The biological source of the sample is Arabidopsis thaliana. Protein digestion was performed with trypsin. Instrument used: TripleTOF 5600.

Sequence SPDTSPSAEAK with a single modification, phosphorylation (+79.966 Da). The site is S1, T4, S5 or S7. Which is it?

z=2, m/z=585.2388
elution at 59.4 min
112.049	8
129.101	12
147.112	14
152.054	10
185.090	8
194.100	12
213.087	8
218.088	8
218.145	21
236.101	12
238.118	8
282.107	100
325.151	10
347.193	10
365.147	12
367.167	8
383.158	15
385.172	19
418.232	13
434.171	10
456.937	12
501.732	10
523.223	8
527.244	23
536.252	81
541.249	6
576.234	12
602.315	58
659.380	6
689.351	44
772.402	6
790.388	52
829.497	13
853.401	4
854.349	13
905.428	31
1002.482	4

It is on S1, making the peptide S(ph)PDTSPSAEAK. Supporting ion data: y10 2+ at 501.732, y8 at 790.388 and y9 at 905.428. Fit: S1, not T4. Supporting ion data: y7 at 689.351, y8 at 790.388 and y9 at 905.428. Fit: S1, not S5. y6 at 602.315, y7 at 689.351 and y8 at 790.388 will fit S1 but will not fit S7.

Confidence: 0.99
Peak assignments: 147.11 = y1 | 347.19 = y3 | 418.23 = y4 | 602.32 = y6 | 689.35 = y7 | 790.39 = y8 | 905.43 = y9 | 1002.48 = y10 | 501.73 = y10 2+ | 129.10 = y1-H2O | 282.11 = b3-H3PO4 | 383.16 = b4-H3PO4 | 854.35 = b9-H3PO4 | 536.25 = prec-H3PO4 2+ | 576.23 = prec-H2O 2+ | 213.09 = int(PD) | 385.17 = int(PSAE)